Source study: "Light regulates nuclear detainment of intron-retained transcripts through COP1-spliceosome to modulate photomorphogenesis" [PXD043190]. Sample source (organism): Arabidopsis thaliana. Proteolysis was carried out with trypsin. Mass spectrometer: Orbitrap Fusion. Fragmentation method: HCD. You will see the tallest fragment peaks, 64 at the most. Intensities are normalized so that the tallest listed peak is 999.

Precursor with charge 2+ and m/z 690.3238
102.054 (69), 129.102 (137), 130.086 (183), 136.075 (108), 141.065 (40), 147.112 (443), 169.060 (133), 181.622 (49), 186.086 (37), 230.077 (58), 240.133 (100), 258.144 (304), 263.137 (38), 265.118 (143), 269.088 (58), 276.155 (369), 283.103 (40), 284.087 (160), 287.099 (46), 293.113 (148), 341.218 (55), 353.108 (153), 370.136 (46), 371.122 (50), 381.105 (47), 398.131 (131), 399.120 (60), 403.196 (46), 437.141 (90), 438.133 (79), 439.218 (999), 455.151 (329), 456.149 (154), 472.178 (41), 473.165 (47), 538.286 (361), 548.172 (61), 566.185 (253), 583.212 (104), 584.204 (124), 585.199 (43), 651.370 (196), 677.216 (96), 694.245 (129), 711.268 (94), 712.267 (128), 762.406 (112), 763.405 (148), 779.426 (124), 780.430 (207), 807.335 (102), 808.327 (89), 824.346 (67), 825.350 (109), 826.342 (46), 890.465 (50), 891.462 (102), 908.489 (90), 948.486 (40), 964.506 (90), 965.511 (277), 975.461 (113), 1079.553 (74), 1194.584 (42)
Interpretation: EGDNGQQLVYEK (confidence 0.99)
Modifications: none | Formula: C58H90N16O23 | Theoretical neutral mass: 1378.6365 Da | Error: -2.5 ppm | Share of listed intensity explained: 61% | Cleavages seen: 8 of 11 | Protein match: Uridine kinase-like protein 4 (UKL4, O65583) | Residues: 362-373 | Residues the ladder does not order: E1-N4
Matched peaks: 102.054 -> a1; 129.102 -> y1-H2O; 130.086 -> y1-NH3; 136.075 -> Y immonium; 147.112 -> y1; 169.060 -> b2-H2O; 186.086 -> int(GQ); 230.077 -> int(DN); 258.144 -> y2-H2O; 263.137 -> int(VY); 265.118 -> int(YE-CO); 276.155 -> y2; 284.087 -> b3-H2O; 287.099 -> int(GDN); 293.113 -> int(YE); 341.218 -> int(QLV); 398.131 -> b4-H2O; 439.218 -> y3; 455.151 -> b5-H2O; 473.165 -> b5; 538.286 -> y4; 583.212 -> b6-H2O; 651.370 -> y5; 711.268 -> b7-H2O; 762.406 -> y6-NH3; 779.426 -> y6; 824.346 -> b8-H2O; 890.465 -> y7-NH3; 964.506 -> y8